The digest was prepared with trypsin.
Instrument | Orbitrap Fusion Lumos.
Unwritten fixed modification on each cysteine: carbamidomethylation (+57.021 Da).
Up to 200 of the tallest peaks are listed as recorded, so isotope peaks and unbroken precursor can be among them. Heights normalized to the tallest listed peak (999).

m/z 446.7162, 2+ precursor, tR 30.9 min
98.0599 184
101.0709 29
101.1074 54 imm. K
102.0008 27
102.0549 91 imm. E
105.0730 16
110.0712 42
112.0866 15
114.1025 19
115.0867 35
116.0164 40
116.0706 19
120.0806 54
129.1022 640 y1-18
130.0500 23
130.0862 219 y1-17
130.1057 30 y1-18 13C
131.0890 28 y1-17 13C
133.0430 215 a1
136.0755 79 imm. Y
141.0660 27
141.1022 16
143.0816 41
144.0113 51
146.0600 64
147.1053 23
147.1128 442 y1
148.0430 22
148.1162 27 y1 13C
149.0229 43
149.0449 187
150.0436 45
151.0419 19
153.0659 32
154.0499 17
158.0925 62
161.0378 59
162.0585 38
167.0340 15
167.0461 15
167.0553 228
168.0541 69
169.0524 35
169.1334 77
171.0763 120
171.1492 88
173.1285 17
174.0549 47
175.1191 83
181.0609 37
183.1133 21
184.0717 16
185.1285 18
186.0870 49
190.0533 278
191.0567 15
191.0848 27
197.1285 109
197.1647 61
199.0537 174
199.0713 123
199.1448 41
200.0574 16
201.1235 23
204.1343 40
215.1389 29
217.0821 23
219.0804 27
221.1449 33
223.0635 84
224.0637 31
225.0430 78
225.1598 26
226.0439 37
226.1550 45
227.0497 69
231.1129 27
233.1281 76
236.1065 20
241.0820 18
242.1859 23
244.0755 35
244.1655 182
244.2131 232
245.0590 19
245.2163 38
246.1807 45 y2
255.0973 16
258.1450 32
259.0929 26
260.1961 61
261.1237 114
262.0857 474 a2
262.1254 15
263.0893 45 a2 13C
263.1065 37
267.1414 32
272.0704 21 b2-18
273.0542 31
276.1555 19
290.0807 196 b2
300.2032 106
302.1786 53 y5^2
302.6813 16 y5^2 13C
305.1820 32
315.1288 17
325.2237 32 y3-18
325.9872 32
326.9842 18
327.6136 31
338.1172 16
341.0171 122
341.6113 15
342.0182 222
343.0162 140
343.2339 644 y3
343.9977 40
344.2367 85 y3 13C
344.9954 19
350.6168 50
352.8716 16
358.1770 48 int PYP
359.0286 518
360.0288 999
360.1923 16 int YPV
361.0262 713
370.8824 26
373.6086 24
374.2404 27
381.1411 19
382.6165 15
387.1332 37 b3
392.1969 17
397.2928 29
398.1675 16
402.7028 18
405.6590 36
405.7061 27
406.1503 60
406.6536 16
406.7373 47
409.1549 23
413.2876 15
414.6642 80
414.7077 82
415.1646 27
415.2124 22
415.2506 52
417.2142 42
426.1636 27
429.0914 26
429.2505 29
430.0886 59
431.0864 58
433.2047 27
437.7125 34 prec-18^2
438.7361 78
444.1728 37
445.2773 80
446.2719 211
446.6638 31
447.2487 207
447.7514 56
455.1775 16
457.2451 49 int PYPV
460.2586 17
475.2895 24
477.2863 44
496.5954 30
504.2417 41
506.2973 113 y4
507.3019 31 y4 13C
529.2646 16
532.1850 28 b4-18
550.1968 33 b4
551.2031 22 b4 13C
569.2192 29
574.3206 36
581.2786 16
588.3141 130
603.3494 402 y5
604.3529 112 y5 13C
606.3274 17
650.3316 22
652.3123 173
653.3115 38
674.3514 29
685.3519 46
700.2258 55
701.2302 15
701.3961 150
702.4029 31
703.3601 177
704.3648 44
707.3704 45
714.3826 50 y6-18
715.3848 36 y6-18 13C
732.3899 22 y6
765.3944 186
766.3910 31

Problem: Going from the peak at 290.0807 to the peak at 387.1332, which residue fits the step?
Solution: A residue mass of 97.0528, that of proline (P), matches the observed gap of 97.0525.

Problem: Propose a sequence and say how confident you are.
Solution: CEPYPVK
Certainty: very strong, 99%